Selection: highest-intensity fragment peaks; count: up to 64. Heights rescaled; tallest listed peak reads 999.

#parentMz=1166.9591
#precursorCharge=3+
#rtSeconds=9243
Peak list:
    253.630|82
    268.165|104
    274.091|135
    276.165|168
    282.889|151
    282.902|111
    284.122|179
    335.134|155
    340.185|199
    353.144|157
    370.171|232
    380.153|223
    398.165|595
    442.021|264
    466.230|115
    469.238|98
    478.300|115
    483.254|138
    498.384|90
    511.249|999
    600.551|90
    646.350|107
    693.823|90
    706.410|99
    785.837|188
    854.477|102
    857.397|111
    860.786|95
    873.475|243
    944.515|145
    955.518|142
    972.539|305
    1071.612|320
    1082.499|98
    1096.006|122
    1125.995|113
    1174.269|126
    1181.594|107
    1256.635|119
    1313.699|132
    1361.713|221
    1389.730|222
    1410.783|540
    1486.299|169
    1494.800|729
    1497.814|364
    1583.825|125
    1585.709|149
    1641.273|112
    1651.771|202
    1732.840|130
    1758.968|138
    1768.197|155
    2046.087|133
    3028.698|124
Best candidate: [-17.0265]-QATNLPLGPIIDTHGETFLSPELVVNLLQETR, probability 90%
Chemical formula: C157H252N40O50; Theoretical neutral mass: 3497.8406 Da; Error: +4.2 ppm; Explained intensity: 59%; Cleavages seen: 11 of 31; Protein: Exocyst complex component 5 (EXOC5, A0A671UQN4); Position in protein: 393-424; Species: Sparus aurata; Neutral mass: 3497.855 Da; Residues the ladder does not order: Q1-T3, P6-L7, G8-L19, P21-L23, N26-L27, L28-E30, T31-R32
Explained peaks: 268.17 -> int(PLG) | 276.17 -> y2 | 284.12 -> b3 | 340.19 -> int(PEL) | 370.17 -> a4 | 380.15 -> b4-H2O | 398.17 -> b4 | 478.30 -> int(PLGPI) | 483.25 -> a5 | 511.25 -> b5 | 646.35 -> y5 | 873.48 -> y7 | 955.52 -> y8-NH3 | 972.54 -> y8 | 1071.61 -> y9 | 1361.71 -> b26-H2O++ | 1389.73 -> y25++ | 1410.78 -> y12 | 1486.30 -> y27-NH3++ | 1494.80 -> y27++ | 1497.81 -> y13

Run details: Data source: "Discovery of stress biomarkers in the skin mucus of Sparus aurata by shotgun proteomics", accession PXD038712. Sample source (organism): Sparus aurata. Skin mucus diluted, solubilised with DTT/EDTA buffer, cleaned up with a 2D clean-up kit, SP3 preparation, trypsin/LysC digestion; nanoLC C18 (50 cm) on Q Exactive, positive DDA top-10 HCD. The sample: material: skin mucus; treatment: repeated net-handling. The digesting enzyme was trypsin. Acquired on Q Exactive.